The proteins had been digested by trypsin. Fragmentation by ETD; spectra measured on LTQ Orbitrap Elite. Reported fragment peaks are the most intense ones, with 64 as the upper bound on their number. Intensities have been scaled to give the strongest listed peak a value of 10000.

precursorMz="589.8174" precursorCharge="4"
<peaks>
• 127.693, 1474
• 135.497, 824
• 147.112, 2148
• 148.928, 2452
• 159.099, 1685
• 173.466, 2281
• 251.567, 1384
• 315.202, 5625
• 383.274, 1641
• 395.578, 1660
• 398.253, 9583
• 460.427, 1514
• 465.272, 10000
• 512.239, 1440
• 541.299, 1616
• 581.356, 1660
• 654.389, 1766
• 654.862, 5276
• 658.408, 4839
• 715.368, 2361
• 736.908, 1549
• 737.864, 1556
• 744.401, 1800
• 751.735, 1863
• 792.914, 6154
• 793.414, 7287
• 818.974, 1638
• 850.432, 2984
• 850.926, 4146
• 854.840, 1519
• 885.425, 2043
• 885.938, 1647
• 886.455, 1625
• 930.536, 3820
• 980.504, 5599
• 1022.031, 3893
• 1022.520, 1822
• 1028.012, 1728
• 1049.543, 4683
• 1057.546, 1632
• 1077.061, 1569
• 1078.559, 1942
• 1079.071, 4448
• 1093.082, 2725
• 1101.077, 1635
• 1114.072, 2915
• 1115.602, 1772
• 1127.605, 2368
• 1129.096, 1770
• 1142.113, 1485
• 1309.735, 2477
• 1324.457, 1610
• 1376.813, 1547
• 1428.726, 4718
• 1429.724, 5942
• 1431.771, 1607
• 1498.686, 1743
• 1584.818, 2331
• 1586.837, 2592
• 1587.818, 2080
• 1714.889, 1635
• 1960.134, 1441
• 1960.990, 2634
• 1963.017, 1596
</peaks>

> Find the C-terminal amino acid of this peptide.
Lysine (K).

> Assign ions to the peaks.
y1+ 147.112 | z4+ 398.253 | z6+ 658.408 | z8++ 465.272 | z11++ 654.862 | z17++ 1022.031 | z19+++ 751.735 | c3+ 315.202 | c5+ 541.299 | c6+ 654.389 | c8+ 886.455 | c9+ 1049.543 | c12+ 1428.726 | c13+ 1584.818 | c13++ 792.914 | c14++ 850.432 | c16++ 980.504 | c18++ 1078.559 | c19++ 1114.072 | z11+H+ 1309.735 | c13++ isotope 793.414 | c14++ isotope 850.926 | c12+ isotope 1429.724

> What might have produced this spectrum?
SLPEPLMTYELHRDFIVPAK
Estimated probability: 99%

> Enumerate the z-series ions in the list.
z4, z6, z8, z11, z17 and z19.

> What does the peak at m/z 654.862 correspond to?
mz=654.862; ion=z11++; description=the last 11 residues (ELHRDFIVPAK), charge 2+

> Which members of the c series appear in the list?
c3, c5, c6, c8, c9, c12, c13, c14, c16, c18 and c19.